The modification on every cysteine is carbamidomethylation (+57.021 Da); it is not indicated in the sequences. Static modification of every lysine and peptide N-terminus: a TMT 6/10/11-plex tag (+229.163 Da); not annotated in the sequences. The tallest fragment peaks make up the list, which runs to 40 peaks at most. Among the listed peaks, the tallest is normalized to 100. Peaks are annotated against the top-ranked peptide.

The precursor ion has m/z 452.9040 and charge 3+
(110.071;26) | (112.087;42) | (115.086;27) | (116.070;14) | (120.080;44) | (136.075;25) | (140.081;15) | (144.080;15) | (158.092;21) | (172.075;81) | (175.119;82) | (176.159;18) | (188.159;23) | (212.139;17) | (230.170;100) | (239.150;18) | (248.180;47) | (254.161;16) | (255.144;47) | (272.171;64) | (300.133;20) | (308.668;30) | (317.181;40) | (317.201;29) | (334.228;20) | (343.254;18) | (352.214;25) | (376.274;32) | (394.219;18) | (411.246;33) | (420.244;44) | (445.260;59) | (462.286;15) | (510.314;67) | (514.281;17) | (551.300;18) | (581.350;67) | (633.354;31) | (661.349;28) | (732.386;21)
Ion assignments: 230.170 [cleaved tag], 175.119 [y1+], 581.350 [y5-NH3+], 510.314 [y4-NH3+], 272.171 [y2+], 445.260 [b2+], 255.144 [y2-NH3+], 120.080 [immonium F], 420.244 [precursor-H3PO4+++], 112.087 [immonium R-NH3], 411.246 [y3-NH3+], 317.201 [b1+], 661.349 [b4-H3PO4+], 732.386 [b5-H3PO4+], 158.092 [y1-NH3+], 514.281 [b3-H3PO4+], 254.161 [y2-H2O+]
Best hit: SQS(ph)FAVRPR
P(correct): 0.99
PTMs: phosphorylation on S3 | Error: -0.9 ppm | Matched intensity: 57% | Observed mass: 1355.690 Da | Order not fixed by the main ion series: S3-R7

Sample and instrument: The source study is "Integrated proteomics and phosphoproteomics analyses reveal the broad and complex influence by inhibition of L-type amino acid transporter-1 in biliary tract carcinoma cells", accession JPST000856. The sample was taken from Homo sapiens. The peptides come from proteins digested with trypsin. The experiment used Q Exactive as its mass spectrometer.